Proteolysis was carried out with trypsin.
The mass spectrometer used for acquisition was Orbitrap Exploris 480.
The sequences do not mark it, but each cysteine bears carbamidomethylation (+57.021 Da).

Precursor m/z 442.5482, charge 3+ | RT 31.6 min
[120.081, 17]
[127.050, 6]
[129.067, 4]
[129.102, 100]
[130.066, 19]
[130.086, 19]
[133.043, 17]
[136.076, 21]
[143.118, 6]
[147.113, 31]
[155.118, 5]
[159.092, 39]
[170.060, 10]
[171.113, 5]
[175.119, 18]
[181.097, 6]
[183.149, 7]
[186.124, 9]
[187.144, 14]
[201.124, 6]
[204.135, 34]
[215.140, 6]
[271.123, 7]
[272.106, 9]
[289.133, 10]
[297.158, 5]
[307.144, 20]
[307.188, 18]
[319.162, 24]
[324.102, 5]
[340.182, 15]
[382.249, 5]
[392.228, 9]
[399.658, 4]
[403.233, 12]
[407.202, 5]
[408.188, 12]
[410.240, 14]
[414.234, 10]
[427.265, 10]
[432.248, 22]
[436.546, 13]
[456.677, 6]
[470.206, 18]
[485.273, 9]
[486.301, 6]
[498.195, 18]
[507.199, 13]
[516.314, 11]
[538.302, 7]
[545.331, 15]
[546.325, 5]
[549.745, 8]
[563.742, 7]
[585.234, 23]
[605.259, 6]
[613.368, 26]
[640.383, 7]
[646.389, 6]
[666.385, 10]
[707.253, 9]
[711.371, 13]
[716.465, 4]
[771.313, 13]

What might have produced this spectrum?
QGKLQWDYCK (prob. 99%)

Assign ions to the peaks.
129.10 y1-H2O, 159.09 immonium W, 147.11 y1, 585.23 y4, 136.08 immonium Y, 307.14 y2, 130.09 y1-NH3, 470.21 y3, 133.04 immonium C(cam), 410.24 b4-NH3, 436.55 prec-H2O³⁺, 771.31 y5, 427.27 b4, 289.13 y2-H2O, 538.30 b5-NH3, 297.16 b3-NH3

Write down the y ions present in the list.
y1, y2, y3, y4 and y5.

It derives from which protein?
trypsin (A0A8C4DH66), residues 245 to 254; it is shared, with other genes numbering 2.